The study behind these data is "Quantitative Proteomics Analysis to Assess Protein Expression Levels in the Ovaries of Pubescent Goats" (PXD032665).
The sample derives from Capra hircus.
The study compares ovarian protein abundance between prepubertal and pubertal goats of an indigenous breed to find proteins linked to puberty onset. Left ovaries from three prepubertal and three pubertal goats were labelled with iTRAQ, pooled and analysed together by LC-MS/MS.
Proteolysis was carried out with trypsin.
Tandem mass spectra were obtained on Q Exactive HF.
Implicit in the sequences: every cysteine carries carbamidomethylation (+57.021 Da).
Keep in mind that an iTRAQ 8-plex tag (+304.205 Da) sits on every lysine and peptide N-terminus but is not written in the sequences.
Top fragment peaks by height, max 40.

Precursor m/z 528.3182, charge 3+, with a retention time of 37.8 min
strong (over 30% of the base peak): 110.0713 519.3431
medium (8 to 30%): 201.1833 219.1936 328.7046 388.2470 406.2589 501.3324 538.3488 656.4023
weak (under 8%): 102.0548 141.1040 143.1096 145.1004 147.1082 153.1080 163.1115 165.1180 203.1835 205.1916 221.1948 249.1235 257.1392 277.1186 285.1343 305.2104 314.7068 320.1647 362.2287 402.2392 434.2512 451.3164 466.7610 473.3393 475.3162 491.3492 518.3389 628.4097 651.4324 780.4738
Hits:
1. TLHFEISK (prob. 99%)
Modified residues: only the fixed ones | Chemical formula: C59[13C]14H119N17[15N]2O19 | Monoisotopic mass: 1581.9340 Da | Precursor mass error: -0.8 ppm | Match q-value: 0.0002 | Neutral mass: 1581.933 Da | Residues the ladder does not order: none
Peaks accounted for: 451.3164: y1, 538.3488: y2, 651.4324: y3, 780.4738: y4, 406.2589: b1, 519.3431: b2, 656.4023: b3, 328.7046: b3++, 402.2392: b4++, 466.7610: b5++, 501.3324: b2-H2O, 491.3492: a2, 628.4097: a3, 249.1235: int FE-CO, 257.1392: int HF-CO, 277.1186: int FE, 285.1343: int HF, 102.0548: immonium E, 110.0713: immonium H, 305.2104: intact tag